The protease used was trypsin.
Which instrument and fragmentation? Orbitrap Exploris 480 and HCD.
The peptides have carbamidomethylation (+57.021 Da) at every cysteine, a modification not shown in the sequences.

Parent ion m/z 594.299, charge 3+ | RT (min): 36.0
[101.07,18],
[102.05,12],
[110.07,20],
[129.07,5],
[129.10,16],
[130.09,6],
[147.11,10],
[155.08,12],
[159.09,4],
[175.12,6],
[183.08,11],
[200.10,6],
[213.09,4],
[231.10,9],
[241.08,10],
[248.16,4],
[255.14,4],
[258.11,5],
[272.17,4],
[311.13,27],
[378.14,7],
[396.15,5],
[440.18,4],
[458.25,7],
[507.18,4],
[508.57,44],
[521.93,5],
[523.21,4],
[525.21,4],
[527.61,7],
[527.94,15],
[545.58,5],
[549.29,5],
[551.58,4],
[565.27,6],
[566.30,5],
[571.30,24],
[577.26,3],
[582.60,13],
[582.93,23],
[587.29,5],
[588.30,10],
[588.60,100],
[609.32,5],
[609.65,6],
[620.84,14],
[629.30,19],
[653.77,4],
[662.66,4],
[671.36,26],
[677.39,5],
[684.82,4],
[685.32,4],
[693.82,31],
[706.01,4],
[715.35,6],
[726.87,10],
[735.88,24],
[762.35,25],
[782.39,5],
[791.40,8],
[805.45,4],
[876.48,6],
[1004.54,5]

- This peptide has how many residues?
  It has 16 residues.

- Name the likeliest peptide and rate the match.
    [Gln->pyro-Glu]-QAQETVHQAQKETATK - high

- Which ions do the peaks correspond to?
  - y_1+, 147.11
- y_2+, 248.16
- y_5+, 549.29
- y_6+, 677.39
- y_7+, 805.45
- y_8+, 876.48
- y_9+, 1004.54
- y_10++, 571.30
- y_11++, 620.84
- y_12++, 671.36
- y_13++, 735.88
- b_2+, 183.08
- b_3+, 311.13
- b_4+, 440.18
- y_1-H2O+, 129.10
- y_1-NH3+, 130.09
- y_13-H2O++, 726.87
- y_14-NH3++, 791.40
- a_2+, 155.08
- parent-H2O+++, 588.30
- imm(Q), 101.07
- imm(E), 102.05
- imm(H), 110.07

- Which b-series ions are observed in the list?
  b2, b3 and b4.

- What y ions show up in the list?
  y1, y2, y5, y6, y7, y8, y9, y10, y11, y12 and y13.